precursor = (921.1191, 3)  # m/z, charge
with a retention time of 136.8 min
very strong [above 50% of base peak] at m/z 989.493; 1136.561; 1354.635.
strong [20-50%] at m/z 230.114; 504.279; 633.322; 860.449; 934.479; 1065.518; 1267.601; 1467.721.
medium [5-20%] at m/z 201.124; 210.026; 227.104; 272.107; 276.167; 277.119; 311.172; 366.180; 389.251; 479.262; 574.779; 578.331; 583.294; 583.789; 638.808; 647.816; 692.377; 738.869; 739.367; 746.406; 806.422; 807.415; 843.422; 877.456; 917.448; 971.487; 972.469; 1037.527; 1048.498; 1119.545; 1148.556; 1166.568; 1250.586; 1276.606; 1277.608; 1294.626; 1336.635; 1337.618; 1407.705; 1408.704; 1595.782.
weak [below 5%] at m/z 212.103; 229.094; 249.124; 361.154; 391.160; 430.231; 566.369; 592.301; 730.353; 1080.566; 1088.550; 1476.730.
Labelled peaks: y2 = 276.167, y3 = 389.251, y4 = 504.279, y5 = 633.322, y6 = 746.406, y7 = 860.449, y8 = 989.493, y9 = 1136.561, y10 = 1267.601, y11 = 1354.635, y12 = 1467.721, y13 = 1595.782, b3 = 366.180, b4 = 479.262, b5 = 578.331, b6 = 692.377, b7 = 806.422, b8 = 877.456, b9 = 934.479, b10 = 1065.518, b11 = 1166.568, b11 2+ = 583.789, b12 = 1294.626, b12 2+ = 647.816, b13 = 1407.705, y7-NH3 = 843.422, y8-H2O = 971.487, y8-NH3 = 972.469, y9-NH3 = 1119.545, y10-NH3 = 1250.586, y11-H2O = 1336.635, y11-NH3 = 1337.618, b9-NH3 = 917.448, b10-NH3 = 1048.498, b11-H2O = 1148.556, b11-H2O 2+ = 574.779, b12-H2O = 1276.606, b12-NH3 = 1277.608, b12-H2O 2+ = 638.808, b14-H2O = 1476.730, b14-H2O 2+ = 738.869, b14-NH3 2+ = 739.367, a2 = 201.124, a10 = 1037.527, int. TQ-H2O = 212.103, int. NN = 229.094, int. TQ = 230.114, int. FE-CO = 249.124, int. FE = 277.119, int. MTQ = 361.154, int. FEN = 391.160, int. TQIS = 430.231, b13 M+1 = 1408.704
Call: LDHLVNNAGMTQISMFENIEDITR (near certain)
PTMs: none; Molecular formula: C117H189N33O40S2; Intensity explained: 93%; Backbone bonds with an ion: 20 of 23; Protein's organism: Arabidopsis thaliana; Observed mass: 2760.335 Da; Residues the ladder does not order: L1-H3, T23-R24

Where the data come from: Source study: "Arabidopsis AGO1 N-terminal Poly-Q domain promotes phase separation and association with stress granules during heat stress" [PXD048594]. The sample comes from Arabidopsis thaliana. Sample details: material: seedlings, GFP immunoprecipitate. Protease used: trypsin. These spectra were measured on Q Exactive Plus.